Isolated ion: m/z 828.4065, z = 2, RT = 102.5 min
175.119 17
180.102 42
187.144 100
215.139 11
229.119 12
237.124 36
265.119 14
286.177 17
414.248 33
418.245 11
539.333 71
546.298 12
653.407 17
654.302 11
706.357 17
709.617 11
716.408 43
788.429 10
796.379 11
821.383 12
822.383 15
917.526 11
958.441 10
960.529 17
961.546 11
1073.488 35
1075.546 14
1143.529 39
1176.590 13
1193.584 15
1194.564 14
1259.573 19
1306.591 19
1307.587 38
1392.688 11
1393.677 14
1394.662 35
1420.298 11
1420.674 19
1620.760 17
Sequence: TYSQTDMLGLQVSGR
Chance of being right: 99%
Alternatives: none
Chemical formula: C69H114N20O25S | Intensity explained: 20% | Bond coverage: 8 of 14 | From protein: Hxdroxypyruvate reductase (Bd3195, Q6MIG3) | Residues: 134-148 | Species: Bdellovibrio bacteriovorus
Explained peaks:
y1	175.119
a2	237.124
b2	265.119
y4	418.245
y5	546.298
y7	716.408
y9	960.529
y10	1075.546
y11	1176.590
Likely interfering peptide: TLSDEM(ox)AVEAIYANHDYEPAAR/3 at m/z 828.04, with b2 215.139, y4 414.248, y6 706.357, y7 821.383, y8 958.441

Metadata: Digestion was done with trypsin. Frag. method: HCD.